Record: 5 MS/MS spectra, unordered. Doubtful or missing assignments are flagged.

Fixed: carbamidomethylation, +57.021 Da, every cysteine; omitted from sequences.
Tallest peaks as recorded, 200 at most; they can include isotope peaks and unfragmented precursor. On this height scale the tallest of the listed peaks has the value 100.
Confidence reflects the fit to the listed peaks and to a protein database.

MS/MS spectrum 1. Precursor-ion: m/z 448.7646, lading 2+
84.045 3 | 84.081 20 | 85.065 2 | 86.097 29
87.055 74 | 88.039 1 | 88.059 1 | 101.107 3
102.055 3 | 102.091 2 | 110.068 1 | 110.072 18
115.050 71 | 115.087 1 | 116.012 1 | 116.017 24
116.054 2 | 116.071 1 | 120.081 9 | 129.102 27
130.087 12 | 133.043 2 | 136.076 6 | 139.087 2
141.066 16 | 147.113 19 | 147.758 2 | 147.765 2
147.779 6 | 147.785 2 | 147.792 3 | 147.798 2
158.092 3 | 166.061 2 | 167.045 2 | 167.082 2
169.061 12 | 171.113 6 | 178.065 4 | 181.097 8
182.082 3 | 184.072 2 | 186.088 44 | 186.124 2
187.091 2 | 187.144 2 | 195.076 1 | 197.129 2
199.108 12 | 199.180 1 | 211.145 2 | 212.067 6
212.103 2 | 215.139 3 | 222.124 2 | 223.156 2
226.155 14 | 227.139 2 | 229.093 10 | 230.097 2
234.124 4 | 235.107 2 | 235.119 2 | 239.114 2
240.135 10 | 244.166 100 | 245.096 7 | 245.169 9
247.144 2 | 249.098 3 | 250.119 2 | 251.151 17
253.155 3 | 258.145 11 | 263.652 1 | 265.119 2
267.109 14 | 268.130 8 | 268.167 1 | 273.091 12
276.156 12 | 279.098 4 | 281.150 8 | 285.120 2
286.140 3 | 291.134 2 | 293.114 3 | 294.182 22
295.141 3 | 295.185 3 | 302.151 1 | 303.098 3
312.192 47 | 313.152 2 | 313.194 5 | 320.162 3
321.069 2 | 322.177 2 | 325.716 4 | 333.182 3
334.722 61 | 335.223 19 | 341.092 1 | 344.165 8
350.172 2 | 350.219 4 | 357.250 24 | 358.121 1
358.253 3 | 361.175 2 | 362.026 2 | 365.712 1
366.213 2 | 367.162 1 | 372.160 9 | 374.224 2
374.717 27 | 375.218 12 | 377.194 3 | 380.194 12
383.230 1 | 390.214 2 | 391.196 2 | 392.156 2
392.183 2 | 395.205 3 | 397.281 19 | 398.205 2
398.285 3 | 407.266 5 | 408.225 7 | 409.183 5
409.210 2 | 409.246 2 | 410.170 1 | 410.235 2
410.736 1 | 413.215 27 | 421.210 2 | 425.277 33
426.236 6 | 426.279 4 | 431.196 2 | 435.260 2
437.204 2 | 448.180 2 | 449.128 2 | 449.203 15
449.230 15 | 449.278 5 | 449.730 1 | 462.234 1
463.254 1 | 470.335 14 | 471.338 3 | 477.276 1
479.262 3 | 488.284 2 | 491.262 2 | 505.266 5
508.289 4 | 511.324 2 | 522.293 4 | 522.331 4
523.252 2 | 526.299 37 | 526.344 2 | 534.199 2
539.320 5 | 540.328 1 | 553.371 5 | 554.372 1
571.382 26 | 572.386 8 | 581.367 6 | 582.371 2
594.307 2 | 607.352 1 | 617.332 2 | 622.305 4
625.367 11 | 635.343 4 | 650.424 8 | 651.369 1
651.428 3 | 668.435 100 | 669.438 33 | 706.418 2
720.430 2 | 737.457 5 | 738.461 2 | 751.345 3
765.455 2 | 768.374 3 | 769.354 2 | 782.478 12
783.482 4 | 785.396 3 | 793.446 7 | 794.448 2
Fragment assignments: 147.113 is y1 +K | 244.166 is y2 +P | 357.250 is y3 +L | 470.335 is y4 +L | 571.382 is y5 +T | 668.435 is y6 +P | 334.722 is y6 2+ | 782.478 is y7 +N | 129.102 is y1-H2O | 130.087 is y1-NH3 | 226.155 is y2-H2O | 227.139 is y2-NH3 | 553.371 is y5-H2O | 650.424 is y6-H2O | 325.716 is y6-H2O 2+ | 765.455 is y7-NH3 | 383.230 is y7-NH3 2+ | 635.343 is b6-NH3 | 294.182 is int. PTL-H2O | 295.141 is int. NPT-H2O | 312.192 is int. PTL | 313.152 is int. NPT | 425.277 is int. PTLL | 426.236 is int. NPTL | 522.331 is int. PTLLP | 84.081 is immonium K-NH3 | 86.097 is immonium L/I | 87.055 is immonium N | 101.107 is immonium K | 88.059 is immonium N isotope | 245.169 is y2 isotope | 295.185 is int. PTL-H2O isotope | 313.194 is int. PTL isotope | 335.223 is y6 2+ isotope | 358.253 is y3 isotope | 426.279 is int. PTLL isotope | 471.338 is y4 isotope | 554.372 is y5-H2O isotope | 572.386 is y5 isotope | 651.428 is y6-H2O isotope | 669.438 is y6 isotope | 783.482 is y7 isotope
Peptide matches:
#1 (+42.01)-ANPTLLPK with an M+1 precursor (prob. 85%)
Matched intensity: 48%

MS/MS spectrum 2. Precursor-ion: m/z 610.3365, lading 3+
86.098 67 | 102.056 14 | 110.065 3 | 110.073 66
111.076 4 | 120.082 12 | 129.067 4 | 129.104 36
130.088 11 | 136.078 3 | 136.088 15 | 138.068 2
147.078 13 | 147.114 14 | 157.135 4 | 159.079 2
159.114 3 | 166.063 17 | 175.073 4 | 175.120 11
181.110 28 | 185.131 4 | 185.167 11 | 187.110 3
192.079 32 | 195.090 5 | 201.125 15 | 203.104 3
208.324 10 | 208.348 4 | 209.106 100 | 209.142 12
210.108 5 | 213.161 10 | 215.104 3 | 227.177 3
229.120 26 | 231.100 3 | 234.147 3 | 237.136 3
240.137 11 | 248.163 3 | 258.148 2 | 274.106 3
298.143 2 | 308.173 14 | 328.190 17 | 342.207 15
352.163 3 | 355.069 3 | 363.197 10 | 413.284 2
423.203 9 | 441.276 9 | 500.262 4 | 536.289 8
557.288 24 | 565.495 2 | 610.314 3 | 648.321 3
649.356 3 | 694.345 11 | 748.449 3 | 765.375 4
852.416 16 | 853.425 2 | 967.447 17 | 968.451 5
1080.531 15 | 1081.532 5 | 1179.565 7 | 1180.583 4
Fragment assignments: none
Peptide matches: unassigned

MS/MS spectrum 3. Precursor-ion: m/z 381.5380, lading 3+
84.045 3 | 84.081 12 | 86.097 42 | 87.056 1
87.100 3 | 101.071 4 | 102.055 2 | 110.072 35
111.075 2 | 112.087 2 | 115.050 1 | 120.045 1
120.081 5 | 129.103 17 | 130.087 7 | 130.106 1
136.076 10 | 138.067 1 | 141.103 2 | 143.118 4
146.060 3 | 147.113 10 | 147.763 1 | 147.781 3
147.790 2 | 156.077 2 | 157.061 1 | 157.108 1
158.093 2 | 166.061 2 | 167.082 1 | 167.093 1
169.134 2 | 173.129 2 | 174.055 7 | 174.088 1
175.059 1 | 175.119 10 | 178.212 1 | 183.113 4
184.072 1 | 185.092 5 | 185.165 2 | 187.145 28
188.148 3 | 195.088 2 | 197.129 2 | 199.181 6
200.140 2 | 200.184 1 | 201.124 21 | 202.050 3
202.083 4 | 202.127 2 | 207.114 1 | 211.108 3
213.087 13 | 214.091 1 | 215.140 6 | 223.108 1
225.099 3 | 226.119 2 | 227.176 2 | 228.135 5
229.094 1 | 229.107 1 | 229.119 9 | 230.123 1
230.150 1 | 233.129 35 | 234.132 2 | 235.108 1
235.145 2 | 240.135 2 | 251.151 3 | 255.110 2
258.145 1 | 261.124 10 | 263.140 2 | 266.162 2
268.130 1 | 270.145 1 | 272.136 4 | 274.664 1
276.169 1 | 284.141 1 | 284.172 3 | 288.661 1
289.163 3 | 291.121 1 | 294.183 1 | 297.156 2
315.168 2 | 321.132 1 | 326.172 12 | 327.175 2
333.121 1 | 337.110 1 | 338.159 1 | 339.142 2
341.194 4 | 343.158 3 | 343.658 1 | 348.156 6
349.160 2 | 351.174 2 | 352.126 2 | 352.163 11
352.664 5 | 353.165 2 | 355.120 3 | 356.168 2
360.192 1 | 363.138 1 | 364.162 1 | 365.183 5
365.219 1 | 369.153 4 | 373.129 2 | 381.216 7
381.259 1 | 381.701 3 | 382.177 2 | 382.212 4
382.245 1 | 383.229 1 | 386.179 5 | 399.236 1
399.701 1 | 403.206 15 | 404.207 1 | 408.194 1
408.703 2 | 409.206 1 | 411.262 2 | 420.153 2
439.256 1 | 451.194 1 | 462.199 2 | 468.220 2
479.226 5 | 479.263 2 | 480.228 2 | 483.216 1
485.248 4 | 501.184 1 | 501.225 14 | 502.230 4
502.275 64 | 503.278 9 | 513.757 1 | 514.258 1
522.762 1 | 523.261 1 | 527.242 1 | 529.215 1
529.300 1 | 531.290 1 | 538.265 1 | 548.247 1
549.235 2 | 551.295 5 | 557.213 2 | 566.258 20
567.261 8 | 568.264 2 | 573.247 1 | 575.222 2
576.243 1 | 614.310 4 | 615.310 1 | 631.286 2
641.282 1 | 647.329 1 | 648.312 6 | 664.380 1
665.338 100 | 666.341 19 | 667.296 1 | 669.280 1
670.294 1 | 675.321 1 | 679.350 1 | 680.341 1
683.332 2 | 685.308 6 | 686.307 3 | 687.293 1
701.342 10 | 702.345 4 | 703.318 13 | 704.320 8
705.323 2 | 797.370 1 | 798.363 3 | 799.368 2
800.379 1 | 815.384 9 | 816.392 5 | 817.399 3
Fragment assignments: 147.113 is y1 +K | 284.172 is y2 +H | 341.194 is y3 +G | 501.225 is y4 +C | 614.310 is y5 +I | 701.342 is y6 +S | 351.174 is y6 2+ | 815.384 is y7 +N | 408.194 is y7 2+ | 215.140 is b2 +TL | 529.300 is b5 +LNS | 129.103 is y1-H2O | 130.087 is y1-NH3 | 266.162 is y2-H2O | 483.216 is y4-H2O | 683.332 is y6-H2O | 797.370 is y7-H2O | 798.363 is y7-NH3 | 197.129 is b2-H2O | 187.145 is a2 | 297.156 is int. LNS-H2O | 315.168 is int. LNS | 355.120 is int. CGH | 84.081 is immonium K-NH3 | 86.097 is immonium L/I | 87.056 is immonium N | 110.072 is immonium H | 87.100 is immonium L/I isotope | 111.075 is immonium H isotope | 130.106 is y1-H2O isotope | 188.148 is a2 isotope | 502.230 is y4 isotope | 615.310 is y5 isotope | 702.345 is y6 isotope | 799.368 is y7-NH3 isotope | 800.379 is y7-NH3 2nd isotope | 816.392 is y7 isotope | 817.399 is y7 2nd isotope
Peptide matches:
#1 TLLNSICGHK (prob. 99%)
Matched intensity: 27%

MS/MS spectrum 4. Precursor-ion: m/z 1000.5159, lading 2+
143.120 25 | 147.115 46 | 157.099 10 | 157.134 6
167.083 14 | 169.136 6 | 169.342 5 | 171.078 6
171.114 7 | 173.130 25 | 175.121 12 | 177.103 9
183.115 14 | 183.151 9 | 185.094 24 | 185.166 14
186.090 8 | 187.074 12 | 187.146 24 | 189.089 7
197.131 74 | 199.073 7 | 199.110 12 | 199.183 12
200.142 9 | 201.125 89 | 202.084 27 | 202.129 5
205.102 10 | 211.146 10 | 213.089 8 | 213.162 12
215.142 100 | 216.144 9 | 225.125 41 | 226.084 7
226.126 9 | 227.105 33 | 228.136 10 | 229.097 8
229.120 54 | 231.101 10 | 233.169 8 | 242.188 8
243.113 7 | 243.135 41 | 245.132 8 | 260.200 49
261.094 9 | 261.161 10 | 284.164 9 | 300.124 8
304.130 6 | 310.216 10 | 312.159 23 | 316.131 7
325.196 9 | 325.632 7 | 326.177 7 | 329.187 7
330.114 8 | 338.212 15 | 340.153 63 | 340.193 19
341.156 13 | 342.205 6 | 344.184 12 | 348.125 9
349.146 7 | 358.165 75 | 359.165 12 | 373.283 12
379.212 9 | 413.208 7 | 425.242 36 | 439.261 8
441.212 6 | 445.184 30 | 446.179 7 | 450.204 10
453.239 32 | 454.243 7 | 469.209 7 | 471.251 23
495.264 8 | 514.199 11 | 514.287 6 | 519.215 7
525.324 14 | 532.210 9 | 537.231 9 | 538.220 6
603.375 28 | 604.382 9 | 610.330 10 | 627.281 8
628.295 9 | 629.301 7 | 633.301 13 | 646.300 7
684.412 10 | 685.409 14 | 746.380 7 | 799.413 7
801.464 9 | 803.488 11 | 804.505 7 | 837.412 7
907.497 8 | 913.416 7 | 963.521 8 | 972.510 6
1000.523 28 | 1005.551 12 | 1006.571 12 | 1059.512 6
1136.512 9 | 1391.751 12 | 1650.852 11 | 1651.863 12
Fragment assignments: none
Peptide matches: unknown

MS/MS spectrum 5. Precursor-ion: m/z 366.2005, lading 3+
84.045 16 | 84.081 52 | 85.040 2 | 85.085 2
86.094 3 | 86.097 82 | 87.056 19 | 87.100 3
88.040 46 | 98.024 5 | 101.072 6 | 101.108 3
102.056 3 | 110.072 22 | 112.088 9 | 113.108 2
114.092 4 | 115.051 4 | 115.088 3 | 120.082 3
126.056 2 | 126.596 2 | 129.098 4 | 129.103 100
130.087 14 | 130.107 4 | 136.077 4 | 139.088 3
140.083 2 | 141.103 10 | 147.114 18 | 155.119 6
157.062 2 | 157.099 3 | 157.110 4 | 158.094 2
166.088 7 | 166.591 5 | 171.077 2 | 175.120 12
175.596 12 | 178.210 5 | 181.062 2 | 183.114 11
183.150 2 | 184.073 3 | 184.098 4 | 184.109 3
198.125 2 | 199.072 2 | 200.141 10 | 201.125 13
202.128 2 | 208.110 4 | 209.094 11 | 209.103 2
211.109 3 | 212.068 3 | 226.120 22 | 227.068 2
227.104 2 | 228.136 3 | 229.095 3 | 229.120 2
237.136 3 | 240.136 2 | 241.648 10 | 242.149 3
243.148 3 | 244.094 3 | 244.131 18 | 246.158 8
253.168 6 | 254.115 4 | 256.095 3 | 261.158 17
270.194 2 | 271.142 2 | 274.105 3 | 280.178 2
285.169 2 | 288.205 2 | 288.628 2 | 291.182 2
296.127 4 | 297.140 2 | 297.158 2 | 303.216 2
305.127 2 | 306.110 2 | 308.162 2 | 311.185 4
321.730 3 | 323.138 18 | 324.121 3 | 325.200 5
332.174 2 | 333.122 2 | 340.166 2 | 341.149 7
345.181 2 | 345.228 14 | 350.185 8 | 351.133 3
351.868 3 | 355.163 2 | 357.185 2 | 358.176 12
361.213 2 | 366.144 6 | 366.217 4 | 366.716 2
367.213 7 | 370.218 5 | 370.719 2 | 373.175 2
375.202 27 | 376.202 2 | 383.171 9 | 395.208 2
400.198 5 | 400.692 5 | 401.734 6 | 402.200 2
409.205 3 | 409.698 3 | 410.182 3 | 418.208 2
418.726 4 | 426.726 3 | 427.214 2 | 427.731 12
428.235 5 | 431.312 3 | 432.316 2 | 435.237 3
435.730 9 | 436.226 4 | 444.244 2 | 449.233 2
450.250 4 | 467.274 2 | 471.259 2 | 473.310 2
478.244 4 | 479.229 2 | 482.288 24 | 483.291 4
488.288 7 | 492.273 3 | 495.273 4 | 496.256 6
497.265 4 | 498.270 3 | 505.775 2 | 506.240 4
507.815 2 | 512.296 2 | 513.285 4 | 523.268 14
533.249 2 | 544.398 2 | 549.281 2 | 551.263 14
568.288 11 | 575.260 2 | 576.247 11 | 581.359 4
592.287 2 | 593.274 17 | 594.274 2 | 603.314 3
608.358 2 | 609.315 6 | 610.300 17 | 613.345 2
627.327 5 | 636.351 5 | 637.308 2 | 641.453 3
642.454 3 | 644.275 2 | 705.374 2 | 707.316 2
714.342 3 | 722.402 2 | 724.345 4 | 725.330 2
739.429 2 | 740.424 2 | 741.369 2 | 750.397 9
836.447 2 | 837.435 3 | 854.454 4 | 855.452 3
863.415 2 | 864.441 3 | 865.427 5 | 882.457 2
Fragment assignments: none
Peptide matches: no peptide assigned

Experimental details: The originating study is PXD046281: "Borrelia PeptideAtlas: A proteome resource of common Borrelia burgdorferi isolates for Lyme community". The sample comes from Borreliella burgdorferi.